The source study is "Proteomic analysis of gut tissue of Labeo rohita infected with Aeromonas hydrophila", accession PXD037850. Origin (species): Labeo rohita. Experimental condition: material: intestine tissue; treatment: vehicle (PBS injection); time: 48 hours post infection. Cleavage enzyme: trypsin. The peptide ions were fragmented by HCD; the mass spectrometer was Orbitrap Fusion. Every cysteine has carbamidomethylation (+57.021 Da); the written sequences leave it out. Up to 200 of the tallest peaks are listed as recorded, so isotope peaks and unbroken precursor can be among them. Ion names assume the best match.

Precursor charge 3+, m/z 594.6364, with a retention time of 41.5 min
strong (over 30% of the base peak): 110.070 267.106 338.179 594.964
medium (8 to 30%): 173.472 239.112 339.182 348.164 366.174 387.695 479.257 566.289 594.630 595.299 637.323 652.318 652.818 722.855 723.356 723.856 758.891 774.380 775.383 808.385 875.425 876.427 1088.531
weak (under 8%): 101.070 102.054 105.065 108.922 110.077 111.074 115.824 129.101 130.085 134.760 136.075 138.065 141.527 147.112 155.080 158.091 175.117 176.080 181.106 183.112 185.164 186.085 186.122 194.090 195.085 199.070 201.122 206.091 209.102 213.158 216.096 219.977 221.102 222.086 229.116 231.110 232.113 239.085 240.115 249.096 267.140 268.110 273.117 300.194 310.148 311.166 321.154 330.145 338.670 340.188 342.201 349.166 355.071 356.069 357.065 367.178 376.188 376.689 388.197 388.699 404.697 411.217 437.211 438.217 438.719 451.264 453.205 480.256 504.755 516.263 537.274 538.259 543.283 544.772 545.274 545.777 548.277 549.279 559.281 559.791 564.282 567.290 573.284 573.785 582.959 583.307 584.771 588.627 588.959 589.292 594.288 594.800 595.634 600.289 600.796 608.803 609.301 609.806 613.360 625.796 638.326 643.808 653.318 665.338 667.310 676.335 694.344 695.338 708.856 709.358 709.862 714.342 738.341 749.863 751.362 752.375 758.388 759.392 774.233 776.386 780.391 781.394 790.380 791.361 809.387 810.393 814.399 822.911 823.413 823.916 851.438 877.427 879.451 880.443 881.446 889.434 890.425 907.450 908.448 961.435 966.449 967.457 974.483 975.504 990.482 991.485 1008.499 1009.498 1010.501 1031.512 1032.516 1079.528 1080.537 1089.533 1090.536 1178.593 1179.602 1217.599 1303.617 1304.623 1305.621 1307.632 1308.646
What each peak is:
y1: 175.12
y2: 338.18
y3: 453.21
y5: 637.32
y6: 774.38
y6^2: 387.70
y7: 875.43
y7^2: 438.22
y8: 974.48
y9: 1031.51
y9^2: 516.26
y10: 1088.53
y10^2: 544.77
y12: 1303.62
y12^2: 652.32
y13^2: 708.86
y14^2: 758.39
y15^2: 822.91
b2: 267.11
b3: 366.17
b4: 479.26
b5: 566.29
b6: 694.34
b7: 751.36
b7^2: 376.19
b8: 808.39
b8^2: 404.70
b9: 907.45
b10: 1008.50
b10^2: 504.76
b11^2: 573.28
b12^2: 608.80
b13^2: 665.34
b14^2: 722.86
y1-NH3: 158.09
y2-NH3: 321.15
y12-NH3^2: 643.81
y15-NH3^2: 814.40
b2-H2O: 249.10
b3-H2O: 348.16
b5-H2O: 548.28
b6-H2O: 676.34
b6-H2O^2: 338.67
b8-H2O: 790.38
b8-NH3: 791.36
b9-H2O: 889.43
b9-NH3: 890.43
b10-H2O: 990.48
b11-H2O^2: 564.28
b12-NH3^2: 600.29
b14-NH3^2: 714.34
a2: 239.11
a4: 451.26
a8: 780.39
precursor-H2O^3: 588.63
precursor-NH3^3: 588.96
precursor^3: 594.63
HA-CO internal: 181.11
IS-H2O internal: 183.11
VI-CO internal: 185.16
QG internal: 186.09
IS internal: 201.12
HA internal: 209.10
VI internal: 213.16
SQ internal: 216.10
EV internal: 229.12
SQG internal: 273.12
THA internal: 310.15
EVI internal: 342.20
HAID internal: 437.21
imm Q: 101.07
imm E: 102.05
imm H: 110.07
imm Y: 136.08
imm H iso1: 111.07
a2 iso1: 240.12
b2 iso1: 268.11
y2 iso1: 339.18
y2 iso2: 340.19
b3-H2O iso1: 349.17
b3 iso1: 367.18
b7^2 iso1: 376.69
y6^2 iso1: 388.20
y6^2 iso2: 388.70
y7^2 iso1: 438.72
b4 iso1: 480.26
y10^2 iso1: 545.27
y10^2 iso2: 545.78
b5-H2O iso1: 549.28
b5 iso1: 567.29
b11^2 iso1: 573.79
precursor-NH3^3 iso1: 589.29
precursor^3 iso1: 594.96
precursor^3 iso2: 595.30
precursor^3 iso3: 595.63
b12-NH3^2 iso1: 600.80
b12^2 iso1: 609.30
b12^2 iso2: 609.81
y5 iso1: 638.33
y12^2 iso1: 652.82
y12^2 iso2: 653.32
y13^2 iso1: 709.36
y13^2 iso2: 709.86
b14^2 iso1: 723.36
b14^2 iso2: 723.86
y14^2 iso1: 758.89
y14^2 iso2: 759.39
y6 iso1: 775.38
y6 iso2: 776.39
a8 iso1: 781.39
b8 iso1: 809.39
b8 iso2: 810.39
y15^2 iso1: 823.41
y15^2 iso2: 823.92
y7 iso1: 876.43
y7 iso2: 877.43
b9 iso1: 908.45
b10-H2O iso1: 991.49
b10 iso1: 1009.50
b10 iso2: 1010.50
y9 iso1: 1032.52
y10 iso1: 1089.53
y10 iso2: 1090.54
y12 iso1: 1304.62
y12 iso2: 1305.62
Best candidate: HEVISQGGVTHAIDYR (confidence 99%)
Chemical formula: C77H120N24O25 | Calculated mass: 1780.8856 Da | Bond coverage: 15 of 15 | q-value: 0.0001 | Protein's organism: Labeo rohita | Order not fixed by the main ion series: none